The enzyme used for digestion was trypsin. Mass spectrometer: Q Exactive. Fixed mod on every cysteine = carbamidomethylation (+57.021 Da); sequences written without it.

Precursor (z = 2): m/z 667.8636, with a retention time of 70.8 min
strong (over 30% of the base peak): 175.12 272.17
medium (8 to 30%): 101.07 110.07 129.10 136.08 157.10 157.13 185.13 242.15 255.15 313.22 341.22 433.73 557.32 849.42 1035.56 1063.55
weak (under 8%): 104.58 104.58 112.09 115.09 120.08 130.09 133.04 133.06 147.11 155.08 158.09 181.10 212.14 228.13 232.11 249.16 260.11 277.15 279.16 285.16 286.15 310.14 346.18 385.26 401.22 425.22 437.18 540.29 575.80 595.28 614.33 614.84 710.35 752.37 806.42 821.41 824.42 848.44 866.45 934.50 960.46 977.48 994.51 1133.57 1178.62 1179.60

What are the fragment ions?
mz,ion
175.12,y1
272.17,y2
401.22,y3
557.32,y4
866.45,y7
433.73,y7++
994.51,y8
575.80,y10++
185.13,b2
242.15,b3
341.22,b4
934.50,b9
1063.55,b10
158.09,y1-NH3
255.15,y2-NH3
540.29,y4-NH3
752.37,y6-NH3
848.44,y7-H2O
849.42,y7-NH3
425.22,y7-NH3++
977.48,y8-NH3
1133.57,y10-NH3
157.13,a2
313.22,a4
1035.56,a10
129.10,GV-CO internal
157.10,GV internal
228.13,VQ internal
285.16,GVQ internal
286.15,RE internal
310.14,PPD internal
101.07,immonium Q
112.09,immonium R-NH3

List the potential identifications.
ALGVQPPDREPR
Match confidence: 99%

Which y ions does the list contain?
y1, y2, y3, y4, y7, y8 and y10.